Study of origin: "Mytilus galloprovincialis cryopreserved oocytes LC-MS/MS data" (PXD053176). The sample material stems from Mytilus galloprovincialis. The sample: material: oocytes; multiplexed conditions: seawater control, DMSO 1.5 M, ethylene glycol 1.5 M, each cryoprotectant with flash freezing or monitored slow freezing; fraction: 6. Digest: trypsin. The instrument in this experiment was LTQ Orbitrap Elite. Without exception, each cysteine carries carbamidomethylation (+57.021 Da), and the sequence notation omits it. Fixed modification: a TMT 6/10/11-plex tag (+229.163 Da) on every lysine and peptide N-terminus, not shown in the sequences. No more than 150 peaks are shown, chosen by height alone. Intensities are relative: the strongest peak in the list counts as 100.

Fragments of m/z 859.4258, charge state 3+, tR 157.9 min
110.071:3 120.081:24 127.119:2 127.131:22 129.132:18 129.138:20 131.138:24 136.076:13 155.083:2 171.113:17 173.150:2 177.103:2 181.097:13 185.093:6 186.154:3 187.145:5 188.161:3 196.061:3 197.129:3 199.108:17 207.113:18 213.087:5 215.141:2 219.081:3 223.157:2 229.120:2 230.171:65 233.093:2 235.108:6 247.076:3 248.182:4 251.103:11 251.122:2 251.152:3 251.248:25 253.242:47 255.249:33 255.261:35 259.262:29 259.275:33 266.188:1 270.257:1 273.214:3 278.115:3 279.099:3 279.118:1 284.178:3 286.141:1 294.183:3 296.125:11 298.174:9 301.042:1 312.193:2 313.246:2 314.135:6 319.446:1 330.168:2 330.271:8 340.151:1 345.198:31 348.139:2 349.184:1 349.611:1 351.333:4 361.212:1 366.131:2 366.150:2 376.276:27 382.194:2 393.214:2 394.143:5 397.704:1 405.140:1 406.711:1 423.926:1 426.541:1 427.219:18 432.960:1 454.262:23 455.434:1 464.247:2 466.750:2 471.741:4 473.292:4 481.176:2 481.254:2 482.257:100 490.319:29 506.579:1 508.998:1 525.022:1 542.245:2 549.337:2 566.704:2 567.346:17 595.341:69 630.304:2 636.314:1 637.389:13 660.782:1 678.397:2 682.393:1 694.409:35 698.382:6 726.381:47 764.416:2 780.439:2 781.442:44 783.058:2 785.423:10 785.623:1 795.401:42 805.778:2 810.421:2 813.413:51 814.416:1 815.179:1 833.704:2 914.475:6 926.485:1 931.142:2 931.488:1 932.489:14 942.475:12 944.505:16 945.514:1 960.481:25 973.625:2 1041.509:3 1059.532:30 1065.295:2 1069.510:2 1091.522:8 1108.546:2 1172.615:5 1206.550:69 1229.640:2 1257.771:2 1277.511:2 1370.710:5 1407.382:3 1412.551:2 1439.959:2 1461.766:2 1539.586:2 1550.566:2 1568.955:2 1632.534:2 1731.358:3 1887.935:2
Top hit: DHLMSFMDPTIDYSGFNK (confidence 99%)
Modified residues: only the fixed ones | Precursor error: +2.4 ppm | Intensity explained: 76% | Protein: Trifunctional enzyme subunit alpha, mitochondrial (MGAL_10B033388, A0A8B6CMG1) | Position in protein: 424-441 | Taxon: Mytilus galloprovincialis
Fragment assignments:
m/z 110.071: Imm-H
m/z 120.081: Imm-F
m/z 127.119: reporter ion
m/z 127.131: reporter ion
m/z 129.132: reporter ion
m/z 129.138: reporter ion
m/z 131.138: reporter ion
m/z 136.076: Imm-Y
m/z 171.113: internal PT-CO
m/z 181.097: internal PT-H2O
m/z 185.093: internal DP-CO
m/z 187.145: internal TI-CO
m/z 197.129: internal TI-H2O
m/z 199.108: internal PT
m/z 207.113: internal SF-CO
m/z 213.087: internal DP
m/z 215.141: internal TI
m/z 219.081: internal MS
m/z 223.157: internal HL-CO
m/z 229.120: internal ID
m/z 230.171: tag ion
m/z 233.093: internal YS-H2O
m/z 235.108: internal SF
m/z 247.076: internal MD
m/z 251.103: internal YS
m/z 251.122: internal FM-CO
m/z 251.152: internal HL
m/z 279.099: internal DY
m/z 279.118: internal FM
m/z 294.183: internal PTI-H2O
m/z 296.125: internal DPT-H2O
m/z 298.174: b3++
m/z 312.193: internal PTI
m/z 314.135: internal DPT
m/z 330.168: internal TID
m/z 345.198: b1+
m/z 348.139: internal MSF-H2O
m/z 366.131: internal DYS
m/z 366.150: internal MSF
m/z 376.276: y1+
m/z 382.194: internal HLM
m/z 394.143: internal FMD
m/z 427.219: internal DPTI
m/z 454.262: a2+
m/z 464.247: b2-H2O+
m/z 471.741: b6-H2O++
m/z 473.292: y2-NH3+
m/z 481.176: internal SFMD
m/z 482.257: b2+
m/z 490.319: y2+
m/z 567.346: a3+
m/z 595.341: b3+
m/z 637.389: y3+
m/z 694.409: y4+
m/z 698.382: a4+
m/z 726.381: b4+
m/z 764.416: y5-NH3+
m/z 781.442: y5+
m/z 785.423: a5+
m/z 795.401: b5-H2O+
m/z 813.413: b5+
m/z 814.416: b5+ 13C
m/z 932.489: a6+
m/z 942.475: b6-H2O+
m/z 944.505: y6+
m/z 945.514: y6+ 13C
m/z 960.481: b6+
m/z 1059.532: y7+
m/z 1091.522: b7+
m/z 1172.615: y8+
m/z 1206.550: b8+
m/z 1370.710: y10+